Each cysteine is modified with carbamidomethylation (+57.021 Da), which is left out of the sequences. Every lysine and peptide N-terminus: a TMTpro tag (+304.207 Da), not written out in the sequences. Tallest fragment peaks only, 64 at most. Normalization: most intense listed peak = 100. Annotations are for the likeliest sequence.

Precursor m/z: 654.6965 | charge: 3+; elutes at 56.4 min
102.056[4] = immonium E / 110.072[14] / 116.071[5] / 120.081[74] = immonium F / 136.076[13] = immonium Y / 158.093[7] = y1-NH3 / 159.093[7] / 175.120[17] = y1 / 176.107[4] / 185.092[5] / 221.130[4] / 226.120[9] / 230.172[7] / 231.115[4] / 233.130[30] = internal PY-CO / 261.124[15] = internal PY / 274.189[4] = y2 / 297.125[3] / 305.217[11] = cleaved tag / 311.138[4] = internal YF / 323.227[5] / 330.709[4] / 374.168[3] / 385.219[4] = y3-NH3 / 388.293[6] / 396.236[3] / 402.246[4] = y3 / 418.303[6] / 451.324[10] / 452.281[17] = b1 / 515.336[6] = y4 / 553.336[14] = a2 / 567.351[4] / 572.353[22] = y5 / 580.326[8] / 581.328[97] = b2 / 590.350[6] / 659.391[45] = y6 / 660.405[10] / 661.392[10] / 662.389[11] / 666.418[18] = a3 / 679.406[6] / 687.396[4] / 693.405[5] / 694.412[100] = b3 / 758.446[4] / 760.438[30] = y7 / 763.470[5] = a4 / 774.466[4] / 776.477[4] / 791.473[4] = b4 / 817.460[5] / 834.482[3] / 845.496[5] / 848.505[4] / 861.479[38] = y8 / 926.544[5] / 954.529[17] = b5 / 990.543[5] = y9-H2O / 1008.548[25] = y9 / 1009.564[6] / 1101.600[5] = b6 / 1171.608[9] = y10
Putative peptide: FEIPYFTTSGIQVR
Confidence: near certain
Other possibilities: -
Modified residues: only the fixed ones
Chemical formula: C86[13C]7H141N19[15N]2O25
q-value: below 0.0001
Protein: AP-1 complex subunit mu-1 (Ap1m1, P35585)
Location: 380-393
Species: Mus musculus
Neutral mass: 1961.068 Da
Stretches of unproven order: none

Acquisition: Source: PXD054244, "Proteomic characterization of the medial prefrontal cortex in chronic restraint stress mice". Biological source: Mus musculus. Proteins were subjected to digestion with trypsin. The mass spectrometer was Orbitrap Fusion Lumos.